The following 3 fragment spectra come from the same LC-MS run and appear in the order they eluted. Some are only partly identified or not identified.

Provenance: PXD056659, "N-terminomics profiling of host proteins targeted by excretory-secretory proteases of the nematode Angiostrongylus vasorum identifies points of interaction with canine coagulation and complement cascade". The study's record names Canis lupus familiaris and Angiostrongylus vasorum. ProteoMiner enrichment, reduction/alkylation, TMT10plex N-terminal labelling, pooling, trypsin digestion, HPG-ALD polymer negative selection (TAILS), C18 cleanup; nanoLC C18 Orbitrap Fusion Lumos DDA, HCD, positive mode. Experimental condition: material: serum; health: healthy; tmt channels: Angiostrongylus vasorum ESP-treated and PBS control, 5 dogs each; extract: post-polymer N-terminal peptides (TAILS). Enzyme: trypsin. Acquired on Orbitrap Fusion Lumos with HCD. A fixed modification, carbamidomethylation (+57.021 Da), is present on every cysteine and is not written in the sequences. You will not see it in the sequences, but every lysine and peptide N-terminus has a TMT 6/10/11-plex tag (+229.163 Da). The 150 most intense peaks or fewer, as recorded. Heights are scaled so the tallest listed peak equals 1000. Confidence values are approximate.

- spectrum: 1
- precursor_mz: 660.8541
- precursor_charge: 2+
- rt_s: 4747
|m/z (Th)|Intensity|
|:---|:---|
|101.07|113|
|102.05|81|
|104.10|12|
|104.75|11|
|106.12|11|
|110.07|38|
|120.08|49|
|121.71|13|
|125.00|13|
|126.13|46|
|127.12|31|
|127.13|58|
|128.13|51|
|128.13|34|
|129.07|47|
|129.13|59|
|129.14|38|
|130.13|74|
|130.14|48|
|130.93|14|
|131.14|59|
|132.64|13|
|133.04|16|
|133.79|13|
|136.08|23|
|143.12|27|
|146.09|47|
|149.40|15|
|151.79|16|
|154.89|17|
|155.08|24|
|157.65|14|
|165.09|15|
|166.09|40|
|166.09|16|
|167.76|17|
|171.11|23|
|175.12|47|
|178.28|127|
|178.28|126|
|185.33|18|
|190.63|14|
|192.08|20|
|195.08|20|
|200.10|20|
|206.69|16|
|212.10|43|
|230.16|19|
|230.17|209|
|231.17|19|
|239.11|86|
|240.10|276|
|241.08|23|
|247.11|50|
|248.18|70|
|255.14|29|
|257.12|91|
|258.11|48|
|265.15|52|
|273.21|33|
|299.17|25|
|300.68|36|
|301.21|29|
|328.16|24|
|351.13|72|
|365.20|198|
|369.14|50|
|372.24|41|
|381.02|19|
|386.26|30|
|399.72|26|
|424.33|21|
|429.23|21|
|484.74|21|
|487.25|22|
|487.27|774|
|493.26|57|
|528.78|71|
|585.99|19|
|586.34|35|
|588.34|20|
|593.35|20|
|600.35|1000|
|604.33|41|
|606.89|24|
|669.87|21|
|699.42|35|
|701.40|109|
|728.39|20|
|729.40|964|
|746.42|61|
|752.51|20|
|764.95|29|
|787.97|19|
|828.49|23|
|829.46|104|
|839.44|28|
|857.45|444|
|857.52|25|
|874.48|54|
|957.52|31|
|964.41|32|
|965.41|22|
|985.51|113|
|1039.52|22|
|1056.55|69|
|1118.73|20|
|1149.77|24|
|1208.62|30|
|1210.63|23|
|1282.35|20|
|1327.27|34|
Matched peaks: 600.35 -> b4; 729.40 -> b5; 487.27 -> b3; 857.45 -> b6; 240.10 -> int(EQ-H2O); 230.17 -> whole tag; 101.07 -> immonium Q; 985.51 -> b7; 701.40 -> a5; 829.46 -> a6; 257.12 -> int(QQ); 102.05 -> immonium E; 130.13 -> reporter; 1056.55 -> b8; 129.13 -> reporter; 131.14 -> reporter; 127.13 -> reporter; 265.15 -> y2; 128.13 -> reporter; 120.08 -> immonium F; 258.11 -> int(EQ); 130.14 -> reporter; 126.13 -> reporter; 372.24 -> b2; 166.09 -> y1; 129.14 -> reporter; 128.13 -> reporter; 273.21 -> a1; 127.12 -> reporter; 957.52 -> a7; 301.21 -> b1; 839.44 -> b6-H2O; 143.12 -> int(AV-CO); 299.17 -> int(QAV); 328.16 -> int(QQA); 171.11 -> int(AV); 1039.52 -> b8-NH3; 200.10 -> int(QA); 231.17 -> whole tag 13C
Top candidate: AADIEQQAVF (very strong, 99%)
Matched intensity: 69%; Peptide ends: one end was not made by the enzyme

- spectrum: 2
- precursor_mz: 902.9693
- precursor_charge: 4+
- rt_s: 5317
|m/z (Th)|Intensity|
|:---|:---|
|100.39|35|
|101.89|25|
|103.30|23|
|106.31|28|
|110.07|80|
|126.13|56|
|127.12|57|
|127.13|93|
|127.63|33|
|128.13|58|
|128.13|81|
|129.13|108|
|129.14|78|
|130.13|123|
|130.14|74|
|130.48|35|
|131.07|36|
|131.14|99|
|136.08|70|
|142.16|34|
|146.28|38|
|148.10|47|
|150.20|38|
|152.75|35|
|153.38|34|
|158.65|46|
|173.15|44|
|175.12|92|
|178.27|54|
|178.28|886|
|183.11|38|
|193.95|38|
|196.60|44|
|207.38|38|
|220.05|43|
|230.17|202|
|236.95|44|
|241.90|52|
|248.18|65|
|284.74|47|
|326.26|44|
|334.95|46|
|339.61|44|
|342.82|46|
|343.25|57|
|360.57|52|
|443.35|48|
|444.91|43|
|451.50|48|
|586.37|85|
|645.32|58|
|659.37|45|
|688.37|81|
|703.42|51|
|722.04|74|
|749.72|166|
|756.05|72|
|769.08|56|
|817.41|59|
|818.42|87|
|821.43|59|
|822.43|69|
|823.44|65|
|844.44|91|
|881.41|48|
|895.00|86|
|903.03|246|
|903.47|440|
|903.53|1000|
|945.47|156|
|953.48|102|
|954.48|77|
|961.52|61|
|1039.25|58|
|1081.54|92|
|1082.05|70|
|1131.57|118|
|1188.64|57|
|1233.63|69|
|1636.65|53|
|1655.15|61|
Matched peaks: 230.17 -> whole tag; 945.47 -> y8; 130.13 -> reporter; 1131.57 -> y10; 129.13 -> reporter; 953.48 -> b6; 131.14 -> reporter; 127.13 -> reporter; 1081.54 -> b7; 175.12 -> y1; 688.37 -> y6; 128.13 -> reporter; 110.07 -> immonium H; 129.14 -> reporter; 954.48 -> b6 13C; 130.14 -> reporter; 1082.05 -> b15++; 136.08 -> immonium Y; 822.43 -> b5; 823.44 -> b5 13C; 817.41 -> y7; 645.32 -> b9++; 128.13 -> reporter; 343.25 -> b1; 127.12 -> reporter; 126.13 -> reporter; 659.37 -> b4
Top candidate: LMQGYMQHATKTAQDTLTSVQESQVAQR (strong, 90%)
Matched intensity: 31%; Peptide ends: one end was not made by the enzyme

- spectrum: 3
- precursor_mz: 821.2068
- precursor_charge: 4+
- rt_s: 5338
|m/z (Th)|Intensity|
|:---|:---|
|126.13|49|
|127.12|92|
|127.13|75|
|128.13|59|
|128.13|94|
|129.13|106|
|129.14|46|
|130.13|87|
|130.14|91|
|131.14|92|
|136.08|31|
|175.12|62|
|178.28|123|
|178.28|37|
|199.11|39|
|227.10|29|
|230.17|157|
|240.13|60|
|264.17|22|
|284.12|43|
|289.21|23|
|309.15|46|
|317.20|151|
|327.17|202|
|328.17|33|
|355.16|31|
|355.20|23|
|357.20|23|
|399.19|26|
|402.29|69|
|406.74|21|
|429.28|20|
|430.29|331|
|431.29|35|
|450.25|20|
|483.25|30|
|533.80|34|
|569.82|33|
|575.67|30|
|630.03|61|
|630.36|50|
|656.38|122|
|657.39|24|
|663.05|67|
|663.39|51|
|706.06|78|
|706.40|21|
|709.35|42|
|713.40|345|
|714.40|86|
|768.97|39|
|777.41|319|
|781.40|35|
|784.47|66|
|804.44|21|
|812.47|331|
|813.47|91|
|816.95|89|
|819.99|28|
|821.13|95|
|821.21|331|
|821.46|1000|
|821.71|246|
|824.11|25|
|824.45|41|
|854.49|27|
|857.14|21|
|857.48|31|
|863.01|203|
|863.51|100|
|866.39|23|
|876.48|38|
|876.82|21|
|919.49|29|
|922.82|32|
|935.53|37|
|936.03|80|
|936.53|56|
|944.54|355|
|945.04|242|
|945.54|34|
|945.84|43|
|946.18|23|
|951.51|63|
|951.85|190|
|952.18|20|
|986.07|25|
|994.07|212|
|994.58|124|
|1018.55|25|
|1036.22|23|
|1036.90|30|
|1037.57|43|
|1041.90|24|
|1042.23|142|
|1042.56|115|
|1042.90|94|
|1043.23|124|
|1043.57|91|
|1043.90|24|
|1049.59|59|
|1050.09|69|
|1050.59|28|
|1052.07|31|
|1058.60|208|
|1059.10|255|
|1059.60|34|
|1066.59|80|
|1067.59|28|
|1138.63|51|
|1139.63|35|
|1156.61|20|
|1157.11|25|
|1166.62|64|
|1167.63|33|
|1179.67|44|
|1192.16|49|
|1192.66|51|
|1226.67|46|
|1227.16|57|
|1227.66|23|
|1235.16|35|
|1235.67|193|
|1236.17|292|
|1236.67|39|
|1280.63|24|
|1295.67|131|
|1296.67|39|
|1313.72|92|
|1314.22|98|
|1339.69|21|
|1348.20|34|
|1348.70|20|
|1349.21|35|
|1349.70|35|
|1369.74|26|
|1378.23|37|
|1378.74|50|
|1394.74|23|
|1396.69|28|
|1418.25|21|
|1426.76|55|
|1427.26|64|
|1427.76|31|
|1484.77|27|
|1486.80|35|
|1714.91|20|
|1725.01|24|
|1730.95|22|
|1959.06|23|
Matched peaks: 821.46 -> precursor++++ 13C; 944.54 -> y12++; 713.40 -> b5; 821.21 -> precursor++++; 430.29 -> b2; 812.47 -> b6; 1236.17 -> y18++ 13C; 1059.10 -> y14++ 13C; 821.71 -> precursor++++ 13C2; 945.04 -> y12++ 13C; 994.07 -> y13++; 1058.60 -> y14++; 863.01 -> y11++; 1235.67 -> y18++; 951.85 -> y22+++ 13C; 230.17 -> whole tag; 317.20 -> b1; 1295.67 -> b11; 994.58 -> y13++ 13C; 656.38 -> b4; 129.13 -> reporter; 863.51 -> y11++ 13C; 1314.22 -> y20++ 13C; 128.13 -> reporter; 127.12 -> reporter; 1313.72 -> y20++; 131.14 -> reporter; 813.47 -> b6 13C; 130.14 -> reporter; 816.95 -> precursor-NH3++++; 130.13 -> reporter; 714.40 -> b5 13C; 936.03 -> y12-NH3++; 1066.59 -> y7; 706.06 -> y14+++; 127.13 -> reporter; 1050.09 -> y14-H2O++ 13C; 402.29 -> a2; 663.05 -> y13+++; 784.47 -> a6; 1166.62 -> b10; 1427.26 -> y22++ 13C; 951.51 -> y22+++; 175.12 -> y1; 630.03 -> y12+++; 128.13 -> reporter; 1049.59 -> y14-H2O++; 1227.16 -> y18-H2O++ 13C; 936.53 -> y12-NH3++ 13C; 1426.76 -> y22++; 663.39 -> y13+++ 13C; 1138.63 -> a10; 1192.66 -> y17++ 13C; 1378.74 -> y21++ 13C; 630.36 -> y12+++ 13C; 126.13 -> reporter; 1192.16 -> y17++; 129.14 -> reporter; 1226.67 -> y18-H2O++; 1179.67 -> y8; 284.12 -> int(PEG); 824.45 -> y18+++ 13C; 768.97 -> y9++; 1236.67 -> y18++ 13C2; 1296.67 -> b11 13C; 199.11 -> int(PE-CO); 1378.23 -> y21++; 935.53 -> y12-H2O++; 431.29 -> b2 13C; 1139.63 -> a10 13C; 945.54 -> y12++ 13C2; 533.80 -> y7++; 1059.60 -> y14++ 13C2; 1167.63 -> b10 13C; 1427.76 -> y22++ 13C2; 355.16 -> int(SN(-nh3)GI); 136.08 -> immonium Y; 857.48 -> y19+++ 13C; 1052.07 -> b16++; 575.67 -> y11+++; 227.10 -> int(PE); 1067.59 -> y7 13C; 1050.59 -> y14-H2O++ 13C2; 854.49 -> y11-NH3++; 824.11 -> y18+++; 657.39 -> b4 13C; 1725.01 -> y11; 1394.74 -> b12; 289.21 -> a1; 1227.66 -> y18-H2O++ 13C2; 706.40 -> y14+++ 13C; 1418.25 -> y22-NH3++; 857.14 -> y19+++; 952.18 -> y22+++ 13C2
Top candidate: SLPEGVSN(-nh3)GIEVYSTKISCKVTSR (moderate, 70%) / none of these (very weak, 30%)